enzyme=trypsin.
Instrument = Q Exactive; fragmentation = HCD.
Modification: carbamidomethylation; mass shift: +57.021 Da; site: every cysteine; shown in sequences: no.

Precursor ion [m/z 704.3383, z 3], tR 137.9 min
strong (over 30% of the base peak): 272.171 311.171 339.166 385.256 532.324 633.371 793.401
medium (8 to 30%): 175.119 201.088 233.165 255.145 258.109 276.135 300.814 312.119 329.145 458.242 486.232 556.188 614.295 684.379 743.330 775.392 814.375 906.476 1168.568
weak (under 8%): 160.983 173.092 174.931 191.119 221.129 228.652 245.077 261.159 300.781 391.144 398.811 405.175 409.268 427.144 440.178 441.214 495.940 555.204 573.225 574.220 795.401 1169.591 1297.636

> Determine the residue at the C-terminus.
Arginine (R)

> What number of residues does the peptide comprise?
Number of residues: 17.

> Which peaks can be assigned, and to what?
int EA-CO 173.092
y1 175.119
int EA 201.088
int LF-CO 233.165
int ED 245.077
y2-NH3 255.145
int QE 258.109
int LF 261.159
y2 272.171
int FQ 276.135
a3 311.171
int QEA 329.145
b3 339.166
y3 385.256
int FQE 405.175
a4 458.242
b4 486.232
y4 532.324
b5 614.295
y5 633.371
b6 743.330
y6-H2O 775.392
y6 793.401
b7 814.375
y7 906.476
y9 1168.568
y10 1297.636

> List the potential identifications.
(-17.03)-QNLFQEAEDFLCTFLPR
Match confidence: 0.99
Runners-up: none

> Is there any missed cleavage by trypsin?
No.